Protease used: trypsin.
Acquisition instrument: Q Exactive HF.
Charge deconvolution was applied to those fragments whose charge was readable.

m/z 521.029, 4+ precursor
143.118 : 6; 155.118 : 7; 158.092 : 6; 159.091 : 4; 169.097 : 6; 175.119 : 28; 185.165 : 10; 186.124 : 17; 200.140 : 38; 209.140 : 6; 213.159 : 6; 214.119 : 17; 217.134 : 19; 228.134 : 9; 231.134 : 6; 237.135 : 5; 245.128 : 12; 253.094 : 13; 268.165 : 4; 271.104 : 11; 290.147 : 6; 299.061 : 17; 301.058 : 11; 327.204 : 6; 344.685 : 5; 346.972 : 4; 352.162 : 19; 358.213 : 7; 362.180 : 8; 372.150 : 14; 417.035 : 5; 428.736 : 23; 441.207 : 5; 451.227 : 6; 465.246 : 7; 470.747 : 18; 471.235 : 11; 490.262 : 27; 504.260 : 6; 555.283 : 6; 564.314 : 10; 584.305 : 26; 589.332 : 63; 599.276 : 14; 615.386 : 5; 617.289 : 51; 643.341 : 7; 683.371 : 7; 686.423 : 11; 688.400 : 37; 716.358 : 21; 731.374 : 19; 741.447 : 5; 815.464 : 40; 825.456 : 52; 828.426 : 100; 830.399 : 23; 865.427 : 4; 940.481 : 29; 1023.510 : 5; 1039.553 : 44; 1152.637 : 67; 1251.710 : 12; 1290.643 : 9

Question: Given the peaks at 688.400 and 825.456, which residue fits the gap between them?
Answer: Gap of 137.056 observed, consistent with residue mass 137.059 for histidine (H).

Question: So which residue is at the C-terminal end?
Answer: R, arginine.

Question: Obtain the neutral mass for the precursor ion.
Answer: Taking the proton mass 1.00728 off the m/z and then multiplying by 4 gives 2080.087 Da.

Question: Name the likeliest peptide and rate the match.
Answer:
* TGDKGSAVNVLVDHVVSIDR (99%)

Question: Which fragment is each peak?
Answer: {"y1-NH3": 158.092, "y1": 175.119, "internal VL-CO": 185.165, "internal KG": 186.124, "internal HV-CO": 209.140, "internal VL": 213.159, "internal VN": 214.119, "internal HV": 237.135, "internal DH": 253.094, "y2": 290.147, "internal NVL": 327.204, "internal VDH": 352.162, "b5-H2O": 441.207, "internal VDHV": 451.227, "internal LVDH": 465.246, "y8^2": 470.747, "y4": 490.262, "y5": 589.332, "b7-H2O": 599.276, "b7": 617.289, "y12^2": 683.371, "y6": 688.400, "b8": 716.358, "y7": 825.456, "b9": 830.399, "y8": 940.481, "y9": 1039.553, "y10": 1152.637, "y11": 1251.710}

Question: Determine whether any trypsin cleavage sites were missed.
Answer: 1, on the C-terminal side of K4.